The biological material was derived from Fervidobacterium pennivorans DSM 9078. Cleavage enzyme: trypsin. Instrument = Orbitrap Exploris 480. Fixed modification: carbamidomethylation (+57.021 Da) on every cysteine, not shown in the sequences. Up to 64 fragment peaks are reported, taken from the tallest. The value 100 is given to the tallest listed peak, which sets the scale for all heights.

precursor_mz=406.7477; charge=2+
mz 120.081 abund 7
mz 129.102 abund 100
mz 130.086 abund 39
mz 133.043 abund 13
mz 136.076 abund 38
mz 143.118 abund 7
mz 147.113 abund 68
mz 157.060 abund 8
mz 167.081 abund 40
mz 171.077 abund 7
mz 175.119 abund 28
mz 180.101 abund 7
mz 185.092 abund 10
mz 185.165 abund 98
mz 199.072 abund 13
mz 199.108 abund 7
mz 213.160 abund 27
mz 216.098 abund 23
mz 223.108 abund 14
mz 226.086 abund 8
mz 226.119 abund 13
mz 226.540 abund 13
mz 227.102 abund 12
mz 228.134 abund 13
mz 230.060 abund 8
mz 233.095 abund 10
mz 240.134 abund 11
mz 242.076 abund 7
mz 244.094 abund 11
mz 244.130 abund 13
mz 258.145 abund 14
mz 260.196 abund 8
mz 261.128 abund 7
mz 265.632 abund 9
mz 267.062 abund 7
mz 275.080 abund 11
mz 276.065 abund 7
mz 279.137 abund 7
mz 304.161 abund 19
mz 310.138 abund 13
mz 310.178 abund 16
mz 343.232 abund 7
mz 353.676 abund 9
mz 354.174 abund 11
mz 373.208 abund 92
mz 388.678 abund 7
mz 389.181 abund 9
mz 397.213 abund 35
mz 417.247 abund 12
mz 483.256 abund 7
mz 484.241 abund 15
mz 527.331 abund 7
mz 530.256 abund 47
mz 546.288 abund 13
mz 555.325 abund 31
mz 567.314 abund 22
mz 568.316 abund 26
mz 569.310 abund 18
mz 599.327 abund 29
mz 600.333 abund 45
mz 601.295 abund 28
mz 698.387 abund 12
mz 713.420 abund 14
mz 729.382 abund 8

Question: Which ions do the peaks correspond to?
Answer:
* 147.113 = y1
* 373.208 = y3
* 600.333 = y5
* 713.420 = y6
* 213.160 = b2
* 129.102 = y1-H2O
* 130.086 = y1-NH3
* 258.145 = y2-H2O
* 483.256 = y4-H2O
* 484.241 = y4-NH3
* 185.165 = a2

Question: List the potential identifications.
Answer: VIVQPEK
Match confidence: 0.90